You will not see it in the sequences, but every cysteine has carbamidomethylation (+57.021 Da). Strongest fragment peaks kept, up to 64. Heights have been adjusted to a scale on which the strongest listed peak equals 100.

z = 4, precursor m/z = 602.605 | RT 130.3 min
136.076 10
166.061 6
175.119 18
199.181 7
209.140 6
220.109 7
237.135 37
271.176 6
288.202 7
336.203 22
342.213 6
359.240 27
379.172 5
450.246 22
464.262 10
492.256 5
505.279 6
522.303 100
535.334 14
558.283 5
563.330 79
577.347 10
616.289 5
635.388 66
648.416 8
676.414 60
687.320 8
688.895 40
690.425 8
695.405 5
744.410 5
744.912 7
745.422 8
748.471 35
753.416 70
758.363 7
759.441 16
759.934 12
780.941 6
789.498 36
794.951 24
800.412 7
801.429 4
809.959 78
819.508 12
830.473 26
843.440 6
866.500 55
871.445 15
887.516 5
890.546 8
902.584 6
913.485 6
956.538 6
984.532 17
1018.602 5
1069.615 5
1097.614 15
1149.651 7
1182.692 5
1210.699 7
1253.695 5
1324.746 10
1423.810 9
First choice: VHVNLLLLEARMQAALLYALR
Est. probability: 99%
Also possible: none
PTMs: none
Formula: C110H187N31O27S
Backbone bonds with an ion: 18 of 20
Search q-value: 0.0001
Observed mass: 2406.391 Da
Order not fixed by the main ion series: V1-H2, A10-R11
Fragment matches:
136.076,imm. Y
175.119,y1+
209.140,a2+
237.135,b2+
271.176,y2-NH3+
288.202,y2+
336.203,b3+
342.213,y3-NH3+
359.240,y3+
450.246,b4+
464.262,int(HVNL)
505.279,y4-NH3+
522.303,y4+
535.334,a5+
563.330,b5+
635.388,y5+
648.416,a6+
676.414,b6+
688.895,y12++
695.405,b12++
744.410,y13-H2O++
744.912,y13-H2O++ isotope
748.471,y6+
753.416,y13++
759.441,b13++
789.498,b7+
794.951,b14++
809.959,y14++
819.508,y7+
830.473,b15++
866.500,y15++
890.546,y8+
902.584,b8+
1018.602,y9+
1149.651,y10+

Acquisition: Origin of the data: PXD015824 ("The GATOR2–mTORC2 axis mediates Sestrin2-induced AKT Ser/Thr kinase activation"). The biological source of the sample is Homo sapiens. Conditions of this sample: strain: HepG2; material: cell lysate; extract: anti-Flag pull-down; time: 24 h after adenovirus. Digestion protease: trypsin. Tandem mass spectra were obtained on Orbitrap Fusion by means of HCD fragmentation.